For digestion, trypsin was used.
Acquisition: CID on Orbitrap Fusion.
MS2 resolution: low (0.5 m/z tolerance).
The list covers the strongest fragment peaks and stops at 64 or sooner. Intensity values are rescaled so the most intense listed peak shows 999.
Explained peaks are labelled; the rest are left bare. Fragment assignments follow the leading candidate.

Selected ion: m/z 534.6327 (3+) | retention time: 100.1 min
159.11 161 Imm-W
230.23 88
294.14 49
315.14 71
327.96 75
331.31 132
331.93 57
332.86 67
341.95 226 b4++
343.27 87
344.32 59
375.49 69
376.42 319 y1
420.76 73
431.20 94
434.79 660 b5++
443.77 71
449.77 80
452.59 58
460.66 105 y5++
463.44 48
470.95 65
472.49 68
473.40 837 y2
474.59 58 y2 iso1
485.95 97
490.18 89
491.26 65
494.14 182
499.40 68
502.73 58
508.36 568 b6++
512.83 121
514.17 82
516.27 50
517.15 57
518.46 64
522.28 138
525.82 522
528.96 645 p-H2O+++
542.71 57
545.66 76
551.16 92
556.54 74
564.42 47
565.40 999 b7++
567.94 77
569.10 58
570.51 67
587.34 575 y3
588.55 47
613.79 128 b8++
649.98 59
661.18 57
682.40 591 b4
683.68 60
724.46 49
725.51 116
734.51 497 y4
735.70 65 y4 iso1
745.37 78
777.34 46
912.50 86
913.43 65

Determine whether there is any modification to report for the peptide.
Yes. Modification(s): a TMT 6/10/11-plex tag on the N-terminus and a TMT 6/10/11-plex tag on K9.

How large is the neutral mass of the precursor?
Neutral mass = 3 × (m/z − 1.00728) = 1600.876 Da.

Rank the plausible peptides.
* (tmt)-DISHWFNPK(tmt)	0.99

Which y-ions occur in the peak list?
y1, y2, y3, y4 and y5.